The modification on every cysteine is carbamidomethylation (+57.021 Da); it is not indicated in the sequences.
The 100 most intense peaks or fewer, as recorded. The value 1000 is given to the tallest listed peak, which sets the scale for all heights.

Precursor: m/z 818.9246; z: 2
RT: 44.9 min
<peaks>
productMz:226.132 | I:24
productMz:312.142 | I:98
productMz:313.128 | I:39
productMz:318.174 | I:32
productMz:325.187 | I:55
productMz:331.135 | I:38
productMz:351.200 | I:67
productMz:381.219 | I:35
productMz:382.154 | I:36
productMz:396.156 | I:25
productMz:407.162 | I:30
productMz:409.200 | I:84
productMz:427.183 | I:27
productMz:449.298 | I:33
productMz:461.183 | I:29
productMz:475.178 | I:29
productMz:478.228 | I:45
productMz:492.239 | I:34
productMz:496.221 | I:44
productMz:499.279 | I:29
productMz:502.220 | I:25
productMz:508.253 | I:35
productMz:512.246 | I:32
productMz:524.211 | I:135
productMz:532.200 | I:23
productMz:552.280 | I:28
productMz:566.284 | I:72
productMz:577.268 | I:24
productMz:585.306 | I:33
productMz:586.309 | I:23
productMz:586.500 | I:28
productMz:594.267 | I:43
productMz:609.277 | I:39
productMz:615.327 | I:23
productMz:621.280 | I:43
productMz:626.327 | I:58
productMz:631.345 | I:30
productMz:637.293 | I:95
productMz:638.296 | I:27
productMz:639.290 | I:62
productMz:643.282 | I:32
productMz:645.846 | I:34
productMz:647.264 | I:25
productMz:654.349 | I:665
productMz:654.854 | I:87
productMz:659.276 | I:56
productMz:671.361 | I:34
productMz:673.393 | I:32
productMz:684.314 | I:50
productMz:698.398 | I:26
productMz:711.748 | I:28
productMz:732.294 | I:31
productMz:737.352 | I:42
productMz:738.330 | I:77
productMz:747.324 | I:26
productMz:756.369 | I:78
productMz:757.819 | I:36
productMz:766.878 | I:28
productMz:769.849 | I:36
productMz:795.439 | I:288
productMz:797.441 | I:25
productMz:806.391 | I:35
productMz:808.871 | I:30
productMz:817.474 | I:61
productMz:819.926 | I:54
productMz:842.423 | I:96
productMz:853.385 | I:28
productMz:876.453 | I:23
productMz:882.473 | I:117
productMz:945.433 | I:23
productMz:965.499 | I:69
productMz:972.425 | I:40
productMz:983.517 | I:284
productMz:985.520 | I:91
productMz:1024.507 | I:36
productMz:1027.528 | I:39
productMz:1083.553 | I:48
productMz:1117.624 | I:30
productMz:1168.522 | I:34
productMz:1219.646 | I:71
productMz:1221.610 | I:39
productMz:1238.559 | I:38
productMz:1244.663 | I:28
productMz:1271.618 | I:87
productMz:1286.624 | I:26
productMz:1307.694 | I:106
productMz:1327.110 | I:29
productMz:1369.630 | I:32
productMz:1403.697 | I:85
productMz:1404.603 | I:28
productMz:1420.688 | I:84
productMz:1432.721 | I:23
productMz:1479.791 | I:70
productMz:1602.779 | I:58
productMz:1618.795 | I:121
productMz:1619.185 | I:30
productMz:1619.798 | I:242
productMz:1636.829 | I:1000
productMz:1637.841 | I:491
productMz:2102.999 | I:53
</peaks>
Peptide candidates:
* AGSNPNLTSPLSFGFK | 90%
Modified residues: none
Molecular formula: C74H113N19O23
Calculated mass: 1635.8257 Da
Precursor mass error: +5.5 ppm
Bonds covered: 7 of 15
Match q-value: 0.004
Peak assignments: 1636.83 (p), 654.35 (y12^2), 1637.84 (p M+1), 795.44 (y7), 983.52 (y9), 524.21 (b6-17), 882.47 (y8), 1307.69 (y12), 637.29 (b7-17), 654.85 (y12^2 M+1), 738.33 (b8-17), 965.50 (y9-18), 351.20 (y3), 325.19 (int PNL), 737.35 (b8-18), 645.85 (y12-17^2), 585.31 (y5), 638.30 (b7-17 M+1), 698.40 (y6), 1286.62 (b13), 586.31 (y5 M+1)

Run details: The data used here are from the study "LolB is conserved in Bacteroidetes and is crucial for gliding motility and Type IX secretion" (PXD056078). Taxon: Flavobacterium johnsoniae. Digestion was done with trypsin. Note that the instrument was timsTOF Pro.